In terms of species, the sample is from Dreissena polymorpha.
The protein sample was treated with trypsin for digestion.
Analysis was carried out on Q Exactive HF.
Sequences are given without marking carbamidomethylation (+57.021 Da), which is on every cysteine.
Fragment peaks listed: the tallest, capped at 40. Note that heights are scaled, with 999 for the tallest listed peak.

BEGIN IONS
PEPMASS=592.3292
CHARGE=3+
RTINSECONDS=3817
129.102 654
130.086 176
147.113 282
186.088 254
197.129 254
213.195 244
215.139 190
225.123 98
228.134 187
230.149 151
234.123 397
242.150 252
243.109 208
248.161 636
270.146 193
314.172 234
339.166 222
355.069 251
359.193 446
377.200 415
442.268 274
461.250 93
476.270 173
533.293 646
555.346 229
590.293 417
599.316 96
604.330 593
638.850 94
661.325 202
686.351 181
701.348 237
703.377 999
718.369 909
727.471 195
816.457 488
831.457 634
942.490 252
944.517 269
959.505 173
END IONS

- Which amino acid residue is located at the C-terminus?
  The residue is lysine (K).

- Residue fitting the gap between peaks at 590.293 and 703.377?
  For a gap of 113.084, the match is leucine or isoleucine (L/I), with residue mass 113.084.

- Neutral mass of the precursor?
  With 1.00728 as the proton mass, (m/z − 1.00728) × 3 = 1773.966 Da.

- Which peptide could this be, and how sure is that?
  #1 NFKAELLQLNAGVETK (99%)

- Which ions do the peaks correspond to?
  703.377 (b6); 718.369 (y7); 129.102 (y1-H2O); 533.293 (y5); 248.161 (y2); 831.457 (y8); 604.330 (y6); 816.457 (b7); 359.193 (y3-H2O); 590.293 (b5); 377.200 (y3); 234.123 (a2); 147.113 (y1); 442.268 (internal KAEL); 944.517 (b8); 186.088 (internal NA); 242.150 (internal LQ); 942.490 (y9-NH3); 701.348 (y7-NH3); 314.172 (internal AEL); 243.109 (internal NAG); 228.134 (internal LN); 686.351 (b6-NH3); 130.086 (y1-NH3); 476.270 (y4); 959.505 (y9); 230.149 (y2-H2O); 461.250 (b4)

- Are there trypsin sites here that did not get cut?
  1 left uncut: after K3.

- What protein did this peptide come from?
  MIB/HERC2 domain-containing protein (DPMN_061406, A0A9D4C7D6), residues 231 to 246; number of other genes with the same peptide: 3.